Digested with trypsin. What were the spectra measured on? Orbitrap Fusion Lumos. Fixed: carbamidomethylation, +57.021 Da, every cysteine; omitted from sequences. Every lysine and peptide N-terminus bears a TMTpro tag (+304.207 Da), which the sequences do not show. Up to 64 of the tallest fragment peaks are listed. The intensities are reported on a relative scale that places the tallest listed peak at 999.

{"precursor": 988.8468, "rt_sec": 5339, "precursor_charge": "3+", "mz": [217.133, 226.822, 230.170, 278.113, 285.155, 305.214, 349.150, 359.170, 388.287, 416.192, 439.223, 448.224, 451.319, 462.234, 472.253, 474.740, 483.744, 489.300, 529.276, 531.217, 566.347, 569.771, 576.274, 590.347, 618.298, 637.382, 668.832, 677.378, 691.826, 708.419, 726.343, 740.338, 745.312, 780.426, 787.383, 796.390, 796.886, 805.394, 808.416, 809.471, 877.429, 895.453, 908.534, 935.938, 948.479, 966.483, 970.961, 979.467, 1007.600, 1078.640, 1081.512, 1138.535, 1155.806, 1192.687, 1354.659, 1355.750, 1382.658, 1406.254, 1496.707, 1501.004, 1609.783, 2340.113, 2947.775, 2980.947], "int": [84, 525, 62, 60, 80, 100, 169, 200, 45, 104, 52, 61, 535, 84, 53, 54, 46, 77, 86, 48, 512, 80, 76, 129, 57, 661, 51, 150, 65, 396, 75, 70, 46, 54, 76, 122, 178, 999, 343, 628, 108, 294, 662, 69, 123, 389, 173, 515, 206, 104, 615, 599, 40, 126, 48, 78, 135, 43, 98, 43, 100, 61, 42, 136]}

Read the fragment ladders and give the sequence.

Precursor neutral mass is 2963.519 Da (m/z 988.8468, charge state 3+).

With water plus a proton (19.018) as the starting point, the y ladder from the C-terminus reads:
y1 451.319: +432.301 = K(+304.21)
y2 566.347: +115.028 = D
y3 637.382: +71.035 = A
y4 708.419: +71.037 = A
y5 809.471: +101.052 = T
y6 908.534: +99.063 = V
y7 1007.600: +99.066 = V
y8 1078.640: +71.040 = A
y9 1192.687: +114.047 = N
y10 1355.750: +163.063 = Y
MH+ - last y ion: 1608.78 = a stretch of undetermined residues

b series, reading in from the N-terminus, initial value a proton (1.007):
b2 489.300: +488.293 = perhaps P + S, after taking off the terminal +304.21 (order unknown)
b3 590.347: +101.047 = T
b4 677.378: +87.031 = S
b5 808.416: +131.038 = M
b6 895.453: +87.037 = S
b7 966.483: +71.030 = A
b8 1081.512: +115.029 = D
b9 1138.535: +57.023 = G
b11 1382.658: +244.123 = perhaps F + P, or L/I + M (order unknown)
b12 1496.707: +114.049 = N
b13 1609.783: +113.076 = L/I

Sequence with mass gaps: [488.293 Da]TSMSADG[244.123 Da]NLYNAVVTAADK. I and L are not distinguished.

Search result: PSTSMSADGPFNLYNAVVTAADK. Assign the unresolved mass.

488.293: (+304.21)-PS, 488.292 by calculation
244.123: PF, 244.121 by calculation
Its calculated mass is 2963.520 Da, and the precursor gives 2963.519.

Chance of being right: 0.99
Marked peaks: [(908.534, "y6"), (637.382, "y3"), (809.471, "y5"), (1081.512, "b8"), (1138.535, "b9"), (451.319, "y1"), (566.347, "y2"), (708.419, "y4"), (966.483, "b7"), (808.416, "b5"), (895.453, "b6"), (1007.600, "y7"), (359.170, "int(PFN)"), (349.150, "int(YNA)"), (677.378, "b4"), (1382.658, "b11"), (590.347, "b3"), (1192.687, "y9"), (948.479, "b7-18"), (416.192, "int(GPFN)"), (1078.640, "y8"), (305.214, "cleaved tag"), (1609.783, "b13"), (1496.707, "b12"), (462.234, "int(LYNA)"), (285.155, "int(NAV)"), (1355.750, "y10"), (489.300, "b2"), (278.113, "int(YN)"), (780.426, "a5"), (472.253, "int(PFNL)"), (1354.659, "a11")]